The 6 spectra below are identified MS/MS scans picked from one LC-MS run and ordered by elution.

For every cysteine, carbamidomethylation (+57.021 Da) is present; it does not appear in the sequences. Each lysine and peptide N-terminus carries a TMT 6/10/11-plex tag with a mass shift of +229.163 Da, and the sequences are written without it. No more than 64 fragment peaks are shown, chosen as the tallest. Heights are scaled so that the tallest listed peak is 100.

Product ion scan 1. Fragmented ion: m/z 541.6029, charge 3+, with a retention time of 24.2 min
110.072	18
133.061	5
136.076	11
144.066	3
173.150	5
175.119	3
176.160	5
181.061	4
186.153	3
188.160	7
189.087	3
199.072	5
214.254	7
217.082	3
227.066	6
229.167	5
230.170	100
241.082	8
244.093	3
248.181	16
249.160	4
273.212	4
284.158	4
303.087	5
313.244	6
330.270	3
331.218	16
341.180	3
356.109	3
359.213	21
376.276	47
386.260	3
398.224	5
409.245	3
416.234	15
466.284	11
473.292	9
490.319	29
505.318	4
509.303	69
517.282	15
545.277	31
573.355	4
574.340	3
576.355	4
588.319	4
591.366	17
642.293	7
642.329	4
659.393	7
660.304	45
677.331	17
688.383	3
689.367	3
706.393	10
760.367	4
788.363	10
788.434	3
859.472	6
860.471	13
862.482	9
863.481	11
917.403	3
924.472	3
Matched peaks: y1 at 376.276, y2 at 490.319, y3 at 591.366, y4 at 706.393, b1 at 359.213, b2 at 416.234, b3 at 545.277, b4 at 660.304, b5 at 788.363, b6 at 917.403, y2-NH3 at 473.292, y3-H2O at 573.355, y3-NH3 at 574.340, y4-H2O at 688.383, y4-NH3 at 689.367, b2-H2O at 398.224, b4-H2O at 642.293, a1 at 331.218, a3 at 517.282, a5 at 760.367, int(DT-CO) at 189.087, int(DT-H2O) at 199.072, int(DT) at 217.082, int(DQ) at 244.093, intact tag at 230.170
Proposed sequence: EGEDQEDTNK, confident
Order not fixed by the main ion series: none

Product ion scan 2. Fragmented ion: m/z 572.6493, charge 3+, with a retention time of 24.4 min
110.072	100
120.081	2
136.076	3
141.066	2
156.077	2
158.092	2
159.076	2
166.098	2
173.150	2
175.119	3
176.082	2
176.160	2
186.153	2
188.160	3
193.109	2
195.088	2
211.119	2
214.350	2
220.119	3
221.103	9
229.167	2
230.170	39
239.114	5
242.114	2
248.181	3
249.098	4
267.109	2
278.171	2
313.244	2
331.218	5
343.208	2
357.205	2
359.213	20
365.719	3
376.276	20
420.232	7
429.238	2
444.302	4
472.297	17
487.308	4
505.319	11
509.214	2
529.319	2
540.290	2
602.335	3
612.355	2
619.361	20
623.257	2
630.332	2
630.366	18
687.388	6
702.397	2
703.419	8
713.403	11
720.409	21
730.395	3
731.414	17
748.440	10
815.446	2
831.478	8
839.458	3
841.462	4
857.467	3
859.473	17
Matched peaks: y1 at 376.276, y2 at 505.319, y3 at 619.361, y4 at 720.409, y5 at 857.467, y5^2 at 429.238, b1 at 359.213, b2 at 472.297, b4 at 630.366, b5 at 731.414, b6 at 859.473, y2-H2O at 487.308, y3-NH3 at 602.335, y4-H2O at 702.397, y5-H2O at 839.458, y5-H2O^2 at 420.232, b4-H2O at 612.355, b5-H2O at 713.403, b6-H2O at 841.462, b8-H2O^2 at 540.290, a1 at 331.218, a2 at 444.302, a5 at 703.419, a6 at 831.478, int(TG-H2O) at 141.066, int(TG) at 159.076, int(HT-CO) at 211.119, int(HT-H2O) at 221.103, int(HT) at 239.114, H immonium at 110.072, intact tag at 230.170
Proposed sequence: ELTGTQHTNEK, confident
Order not fixed by the main ion series: T3-G4

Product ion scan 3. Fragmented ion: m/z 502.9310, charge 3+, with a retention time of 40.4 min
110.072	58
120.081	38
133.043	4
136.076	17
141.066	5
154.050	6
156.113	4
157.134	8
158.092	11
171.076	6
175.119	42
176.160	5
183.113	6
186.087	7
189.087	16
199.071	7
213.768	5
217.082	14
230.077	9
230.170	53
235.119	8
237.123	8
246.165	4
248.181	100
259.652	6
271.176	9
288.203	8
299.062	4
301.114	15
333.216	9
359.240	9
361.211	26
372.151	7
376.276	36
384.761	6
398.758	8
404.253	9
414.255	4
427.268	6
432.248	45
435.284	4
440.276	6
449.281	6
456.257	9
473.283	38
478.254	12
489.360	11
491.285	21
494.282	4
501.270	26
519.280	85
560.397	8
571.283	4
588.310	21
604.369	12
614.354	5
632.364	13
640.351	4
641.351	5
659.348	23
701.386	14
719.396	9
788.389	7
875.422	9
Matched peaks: y1 at 175.119, y2 at 288.203, y3 at 359.240, y4 at 473.283, y5 at 588.310, y6 at 659.348, y7 at 788.389, y8 at 875.422, b1 at 361.211, b2 at 432.248, b3 at 519.280, b4 at 632.364, b5 at 719.396, y1-NH3 at 158.092, y2-NH3 at 271.176, y4-NH3 at 456.257, y5-NH3 at 571.283, b3-H2O at 501.270, b4-H2O at 614.354, b5-H2O at 701.386, a1 at 333.216, a2 at 404.253, a3 at 491.285, a4 at 604.369, int(NA) at 186.087, int(SE-CO) at 189.087, int(SE-H2O) at 199.071, int(SE) at 217.082, int(DN) at 230.077, int(ADN) at 301.114, int(ADNA) at 372.151, intact tag at 230.170
Proposed sequence: MASISEADNAIR, confident
Order not fixed by the main ion series: none

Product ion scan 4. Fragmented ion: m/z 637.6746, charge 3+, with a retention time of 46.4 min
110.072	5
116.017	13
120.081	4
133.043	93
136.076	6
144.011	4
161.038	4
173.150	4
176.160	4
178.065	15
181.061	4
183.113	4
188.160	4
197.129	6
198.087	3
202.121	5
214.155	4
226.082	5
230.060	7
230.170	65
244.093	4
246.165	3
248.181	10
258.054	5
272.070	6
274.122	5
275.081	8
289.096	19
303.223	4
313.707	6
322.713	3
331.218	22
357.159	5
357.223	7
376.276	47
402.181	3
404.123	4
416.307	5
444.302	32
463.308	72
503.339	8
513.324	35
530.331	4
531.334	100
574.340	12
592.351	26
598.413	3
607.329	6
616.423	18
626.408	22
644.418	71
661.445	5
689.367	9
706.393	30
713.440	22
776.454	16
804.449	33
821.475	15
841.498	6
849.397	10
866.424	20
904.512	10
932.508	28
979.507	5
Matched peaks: y1 at 376.276, y2 at 463.308, y3 at 592.351, y4 at 706.393, y5 at 866.424, y6 at 979.507, b1 at 331.218, b2 at 444.302, b3 at 531.334, b4 at 644.418, b5 at 804.449, b6 at 932.508, y3-H2O at 574.340, y4-NH3 at 689.367, y5-NH3 at 849.397, b3-H2O at 513.324, b4-H2O at 626.408, a1 at 303.223, a2 at 416.307, a3 at 503.339, a4 at 616.423, a5 at 776.454, a6 at 904.512, int(NE-H2O) at 226.082, int(NE) at 244.093, int(LC) at 274.122, int(CN) at 275.081, int(CQ) at 289.096, int(LCQ) at 402.181, int(CNE) at 404.123, C(cam) immonium at 133.043, intact tag at 230.170
Proposed sequence: TLSLCQLCNESK, confident
Order not fixed by the main ion series: none

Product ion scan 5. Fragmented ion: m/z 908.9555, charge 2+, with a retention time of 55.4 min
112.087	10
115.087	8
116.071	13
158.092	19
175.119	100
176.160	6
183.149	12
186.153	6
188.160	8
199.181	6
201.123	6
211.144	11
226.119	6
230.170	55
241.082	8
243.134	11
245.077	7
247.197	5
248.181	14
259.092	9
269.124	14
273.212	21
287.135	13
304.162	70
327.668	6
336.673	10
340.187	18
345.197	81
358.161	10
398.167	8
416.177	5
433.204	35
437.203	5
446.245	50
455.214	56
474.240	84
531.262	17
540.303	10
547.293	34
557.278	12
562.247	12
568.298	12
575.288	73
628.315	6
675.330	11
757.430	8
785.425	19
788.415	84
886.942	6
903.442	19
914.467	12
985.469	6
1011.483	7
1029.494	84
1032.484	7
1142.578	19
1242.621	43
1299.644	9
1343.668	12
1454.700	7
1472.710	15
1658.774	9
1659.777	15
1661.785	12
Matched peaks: y1 at 175.119, y2 at 304.162, y3 at 433.204, y4 at 562.247, y5 at 675.330, y6 at 788.415, y7 at 903.442, y8 at 1032.484, y10 at 1242.621, y11 at 1343.668, y12 at 1472.710, b1 at 345.197, b2 at 474.240, b3 at 575.288, b5 at 785.425, b6 at 914.467, b7 at 1029.494, b8 at 1142.578, y1-NH3 at 158.092, y2-NH3 at 287.135, y3-NH3 at 416.177, y12-H2O at 1454.700, b3-H2O at 557.278, b7-H2O at 1011.483, a2 at 446.245, a3 at 547.293, a5 at 757.430, int(PL-CO) at 183.149, int(PL) at 211.144, int(EE-H2O) at 241.082, int(LE) at 243.134, int(ED) at 245.077, int(EE) at 259.092, int(PLE) at 340.187, int(LED) at 358.161, int(PLED) at 455.214, int(PLEDI) at 568.298, R-NH3 immonium at 112.087, intact tag at 230.170
Proposed sequence: DETPLEDIIEEER, confident
Order not fixed by the main ion series: P4-L5

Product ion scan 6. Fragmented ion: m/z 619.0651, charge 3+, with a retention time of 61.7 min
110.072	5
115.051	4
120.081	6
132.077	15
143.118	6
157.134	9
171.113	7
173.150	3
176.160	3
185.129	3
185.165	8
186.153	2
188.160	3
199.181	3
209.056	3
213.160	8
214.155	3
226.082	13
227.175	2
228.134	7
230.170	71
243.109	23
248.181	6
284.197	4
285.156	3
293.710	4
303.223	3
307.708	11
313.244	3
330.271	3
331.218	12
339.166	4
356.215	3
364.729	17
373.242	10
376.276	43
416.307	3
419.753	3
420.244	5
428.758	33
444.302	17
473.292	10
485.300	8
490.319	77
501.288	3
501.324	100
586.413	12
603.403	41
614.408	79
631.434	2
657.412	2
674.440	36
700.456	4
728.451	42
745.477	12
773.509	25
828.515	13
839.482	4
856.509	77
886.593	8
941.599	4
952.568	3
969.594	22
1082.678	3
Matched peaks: y1 at 376.276, y2 at 490.319, y3 at 603.403, y4 at 674.440, y5 at 773.509, y6 at 886.593, b1 at 331.218, b2 at 444.302, b3 at 501.324, b4 at 614.408, b5 at 728.451, b6 at 856.509, b7 at 969.594, b8 at 1082.678, y2-NH3 at 473.292, y4-NH3 at 657.412, b6-NH3 at 839.482, b7-NH3 at 952.568, a1 at 303.223, a2 at 416.307, a4 at 586.413, a5 at 700.456, a6 at 828.515, a7 at 941.599, int(LG-CO) at 143.118, int(AI-CO) at 157.134, int(LG) at 171.113, int(AI) at 185.129, int(IV-CO) at 185.165, int(LI-CO) at 199.181, int(IV) at 213.160, int(LI) at 227.175, int(IN) at 228.134, int(NQ) at 243.109, int(LGI) at 284.197, int(GIN) at 285.156, intact tag at 230.170
Proposed sequence: TLGINQLIVAINK, confident
Order not fixed by the main ion series: none

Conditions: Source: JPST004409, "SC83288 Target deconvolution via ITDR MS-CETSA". The specimen is from Plasmodium falciparum. Sample conditions: run type: fraction series; material: live cells; treatment: SC83288 dose series and vehicle (DMSO); thermal challenge temperature: 37 °C; TMT channels: 10-point SC83288 concentration range and DMSO; fraction: 8. The protease used was trypsin. Acquired on Q Exactive with HCD.